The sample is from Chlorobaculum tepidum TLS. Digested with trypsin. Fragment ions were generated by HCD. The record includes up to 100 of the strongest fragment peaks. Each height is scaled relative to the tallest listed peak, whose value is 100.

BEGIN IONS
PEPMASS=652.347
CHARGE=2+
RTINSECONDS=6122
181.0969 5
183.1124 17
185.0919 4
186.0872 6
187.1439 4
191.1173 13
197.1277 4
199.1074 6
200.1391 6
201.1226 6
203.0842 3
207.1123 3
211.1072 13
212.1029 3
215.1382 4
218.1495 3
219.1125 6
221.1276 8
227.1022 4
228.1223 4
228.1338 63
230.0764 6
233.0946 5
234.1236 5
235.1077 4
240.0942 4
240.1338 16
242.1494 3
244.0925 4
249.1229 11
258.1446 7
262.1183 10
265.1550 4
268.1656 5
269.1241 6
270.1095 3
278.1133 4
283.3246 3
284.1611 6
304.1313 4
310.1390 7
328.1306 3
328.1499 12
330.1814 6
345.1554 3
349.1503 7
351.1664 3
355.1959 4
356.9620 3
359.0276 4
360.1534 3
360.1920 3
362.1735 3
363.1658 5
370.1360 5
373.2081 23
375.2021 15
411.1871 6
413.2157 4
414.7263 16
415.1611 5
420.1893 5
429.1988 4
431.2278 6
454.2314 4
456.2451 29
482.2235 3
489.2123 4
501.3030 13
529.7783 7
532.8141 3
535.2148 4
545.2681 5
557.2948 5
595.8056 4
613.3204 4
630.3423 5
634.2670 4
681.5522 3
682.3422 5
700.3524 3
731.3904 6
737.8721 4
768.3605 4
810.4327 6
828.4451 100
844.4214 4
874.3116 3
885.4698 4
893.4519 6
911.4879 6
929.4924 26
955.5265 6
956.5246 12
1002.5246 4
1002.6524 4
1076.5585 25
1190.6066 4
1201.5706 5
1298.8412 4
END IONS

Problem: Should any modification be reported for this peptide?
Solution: No.

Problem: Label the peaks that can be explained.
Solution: 373.2081 -> y3 +PEK; 501.3030 -> y4 +K; 630.3423 -> y5 +E; 731.3904 -> y6 +T; 828.4451 -> y7 +P; 414.7263 -> y7^2; 929.4924 -> y8 +T; 1076.5585 -> y9 +F; 1190.6066 -> y10 +N; 595.8056 -> y10^2; 228.1338 -> b2 +LN; 375.2021 -> b3 +F; 258.1446 -> y2-H2O; 355.1959 -> y3-H2O; 613.3204 -> y5-NH3; 810.4327 -> y7-H2O; 911.4879 -> y8-H2O; 456.2451 -> y8-H2O^2; 529.7783 -> y9-H2O^2; 211.1072 -> b2-NH3; 200.1391 -> a2; 181.0969 -> int. TP-H2O; 199.1074 -> int. TP; 221.1276 -> int. FT-CO; 227.1022 -> int. PE; 234.1236 -> int. NF-CO; 249.1229 -> int. FT; 262.1183 -> int. NF; 310.1390 -> int. PTE-H2O; 328.1499 -> int. PTE; 345.1554 -> int. NFT-H2O; 363.1658 -> int. NFT; 429.1988 -> int. TPTE; 682.3422 -> int. PTEKPE

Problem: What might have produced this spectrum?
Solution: LNFTPTEKPEK
Estimated confidence: 0.99